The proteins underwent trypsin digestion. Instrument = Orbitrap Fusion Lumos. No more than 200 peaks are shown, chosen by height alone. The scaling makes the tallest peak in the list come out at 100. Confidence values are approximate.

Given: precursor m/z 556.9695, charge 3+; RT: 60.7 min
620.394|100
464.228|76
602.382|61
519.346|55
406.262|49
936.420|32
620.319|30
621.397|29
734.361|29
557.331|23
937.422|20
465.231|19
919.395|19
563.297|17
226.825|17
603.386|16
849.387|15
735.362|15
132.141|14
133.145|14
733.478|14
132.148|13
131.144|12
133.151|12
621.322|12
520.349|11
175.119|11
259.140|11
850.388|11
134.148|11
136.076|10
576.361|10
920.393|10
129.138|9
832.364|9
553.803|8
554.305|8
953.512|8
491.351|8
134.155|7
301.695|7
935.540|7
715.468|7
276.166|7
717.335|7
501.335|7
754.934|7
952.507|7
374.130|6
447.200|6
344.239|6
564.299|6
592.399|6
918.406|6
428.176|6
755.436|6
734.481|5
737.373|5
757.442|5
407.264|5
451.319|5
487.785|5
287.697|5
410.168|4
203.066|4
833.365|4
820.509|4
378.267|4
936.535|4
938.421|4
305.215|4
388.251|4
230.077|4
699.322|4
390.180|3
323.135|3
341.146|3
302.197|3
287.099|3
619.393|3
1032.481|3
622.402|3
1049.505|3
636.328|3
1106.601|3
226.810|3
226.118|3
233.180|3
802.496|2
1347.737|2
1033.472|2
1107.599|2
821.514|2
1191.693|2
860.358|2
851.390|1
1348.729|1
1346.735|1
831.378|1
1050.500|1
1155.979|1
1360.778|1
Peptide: [+304.2071]-TLTISDNGVGMTR, probability 0.99
Modifications: a TMTpro tag on the N-terminus
Formula: C63[13C]7H122N18[15N]2O24S
Monoisotopic mass: 1667.8837 Da
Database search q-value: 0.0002
Neutral mass: 1667.887 Da
Residues whose order the peaks leave open: G10-M11
Marked peaks:
b3+	620.394
y4+	464.228
b3-H2O+	602.382
b2+	519.346
b1+	406.262
y9+	936.420
y6+	620.319
b3+ isotope	621.397
y7+	734.361
y9+ isotope	937.422
y4+ isotope	465.231
y9-NH3+	919.395
y5+	563.297
b3-H2O+ isotope	603.386
y8+	849.387
y7+ isotope	735.362
reporter	132.141
reporter	133.145
b4+	733.478
reporter	132.148
reporter	131.144
reporter	133.151
y6+ isotope	621.322
b2+ isotope	520.349
y1+	175.119
y2-NH3+	259.140
y8+ isotope	850.388
reporter	134.148
y9-NH3+ isotope	920.393
reporter	129.138
y8-NH3+	832.364
a2+	491.351
reporter	134.155
b6+	935.540
b4-H2O+	715.468
y2+	276.166
y7-NH3+	717.335
b2-H2O+	501.335
internal SDNG	374.130
y4-NH3+	447.200
y5+ isotope	564.299
a3+	592.399
y9-H2O+	918.406
b4+ isotope	734.481
b1+ isotope	407.264
internal SD	203.066
y8-NH3+ isotope	833.365
b5+	820.509
a1+	378.267
b6+ isotope	936.535
y9+ 2nd isotope	938.421
cleaved tag	305.215
internal DN	230.077
y3-NH3+	390.180
internal DNG	287.099
y10-NH3+	1032.481
b3+ 2nd isotope	622.402
y10+	1049.505
b8+	1106.601
b5-H2O+	802.496
b8+ isotope	1107.599
b5+ isotope	821.514
y8+ 2nd isotope	851.390
y8-H2O+	831.378
y10+ isotope	1050.500